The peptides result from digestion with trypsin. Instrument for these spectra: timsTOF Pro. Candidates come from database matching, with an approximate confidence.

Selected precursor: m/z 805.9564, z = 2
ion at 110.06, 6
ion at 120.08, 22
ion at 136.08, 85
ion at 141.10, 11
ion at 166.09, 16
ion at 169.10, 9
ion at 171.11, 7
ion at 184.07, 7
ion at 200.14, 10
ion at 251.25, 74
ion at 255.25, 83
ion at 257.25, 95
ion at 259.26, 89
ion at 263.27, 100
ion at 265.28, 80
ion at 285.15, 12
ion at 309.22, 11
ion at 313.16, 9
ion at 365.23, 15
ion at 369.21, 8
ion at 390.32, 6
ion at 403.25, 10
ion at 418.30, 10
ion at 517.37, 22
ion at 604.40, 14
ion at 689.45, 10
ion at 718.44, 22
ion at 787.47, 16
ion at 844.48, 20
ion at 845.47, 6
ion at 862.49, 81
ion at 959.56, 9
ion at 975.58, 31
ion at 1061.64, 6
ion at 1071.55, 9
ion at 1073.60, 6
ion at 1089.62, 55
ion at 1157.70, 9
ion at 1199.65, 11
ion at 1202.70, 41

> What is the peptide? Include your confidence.
* [TMTpro]-IVSNSGLNIYNL 99%

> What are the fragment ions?
- imm(Y), 136.08
- GLN internal, 285.15
- b1, 418.30
- b2, 517.37
- b3, 604.40
- b4, 718.44
- b5-H2O, 787.47
- b6-H2O, 844.48
- b6-NH3, 845.47
- b6, 862.49
- b7, 975.58
- b8, 1089.62
- b9, 1202.70

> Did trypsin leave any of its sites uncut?
Missed cleavages: none.